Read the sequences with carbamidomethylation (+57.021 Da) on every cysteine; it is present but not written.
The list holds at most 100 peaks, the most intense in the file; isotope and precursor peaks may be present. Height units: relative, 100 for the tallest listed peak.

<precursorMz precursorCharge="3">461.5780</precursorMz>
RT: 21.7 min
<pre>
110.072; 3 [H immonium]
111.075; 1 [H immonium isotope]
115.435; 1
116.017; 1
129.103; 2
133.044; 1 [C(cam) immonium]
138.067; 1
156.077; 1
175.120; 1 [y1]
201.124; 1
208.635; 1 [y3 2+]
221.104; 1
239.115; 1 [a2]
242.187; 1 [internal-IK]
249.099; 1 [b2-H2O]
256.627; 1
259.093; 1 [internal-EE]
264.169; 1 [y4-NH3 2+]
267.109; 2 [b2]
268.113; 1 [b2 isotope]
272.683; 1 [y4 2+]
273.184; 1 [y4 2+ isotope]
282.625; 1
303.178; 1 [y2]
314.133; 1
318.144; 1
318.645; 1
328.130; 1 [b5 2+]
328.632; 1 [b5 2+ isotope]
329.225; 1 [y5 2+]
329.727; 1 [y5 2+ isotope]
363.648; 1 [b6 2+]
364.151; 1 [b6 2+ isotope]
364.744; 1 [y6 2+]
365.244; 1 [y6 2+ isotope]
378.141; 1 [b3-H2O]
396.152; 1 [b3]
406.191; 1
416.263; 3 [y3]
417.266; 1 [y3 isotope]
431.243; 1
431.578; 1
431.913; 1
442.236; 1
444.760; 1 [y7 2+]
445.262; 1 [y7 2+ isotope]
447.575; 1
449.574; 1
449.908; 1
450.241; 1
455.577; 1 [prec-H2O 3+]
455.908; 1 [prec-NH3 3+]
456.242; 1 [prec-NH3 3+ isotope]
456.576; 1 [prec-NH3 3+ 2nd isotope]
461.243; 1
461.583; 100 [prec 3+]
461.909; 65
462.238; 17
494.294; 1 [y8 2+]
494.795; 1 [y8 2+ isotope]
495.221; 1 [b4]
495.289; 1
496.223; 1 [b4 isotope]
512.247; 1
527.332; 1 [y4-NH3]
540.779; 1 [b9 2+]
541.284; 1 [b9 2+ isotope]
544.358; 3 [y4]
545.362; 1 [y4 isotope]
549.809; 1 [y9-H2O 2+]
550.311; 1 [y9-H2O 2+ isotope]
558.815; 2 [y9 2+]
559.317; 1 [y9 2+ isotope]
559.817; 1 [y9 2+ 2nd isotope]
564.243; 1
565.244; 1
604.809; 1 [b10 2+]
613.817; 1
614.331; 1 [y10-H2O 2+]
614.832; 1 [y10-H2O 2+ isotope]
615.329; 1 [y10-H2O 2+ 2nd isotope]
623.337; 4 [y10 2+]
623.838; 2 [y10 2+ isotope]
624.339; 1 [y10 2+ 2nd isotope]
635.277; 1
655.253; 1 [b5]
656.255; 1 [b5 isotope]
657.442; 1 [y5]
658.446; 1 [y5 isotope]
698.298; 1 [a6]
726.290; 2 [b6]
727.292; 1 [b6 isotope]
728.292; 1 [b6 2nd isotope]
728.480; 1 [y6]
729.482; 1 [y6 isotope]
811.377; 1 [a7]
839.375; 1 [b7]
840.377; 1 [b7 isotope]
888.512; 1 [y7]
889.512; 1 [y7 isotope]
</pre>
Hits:
1. HEEVCAIKIQR, probability 99%
Mods: only the fixed ones | Chemical formula: C58H99N19O18S | Calculated mass: 1381.7136 Da

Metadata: Recorded for this sample: run type: standard. Precursors were fragmented using HCD. Material: synthetic peptides.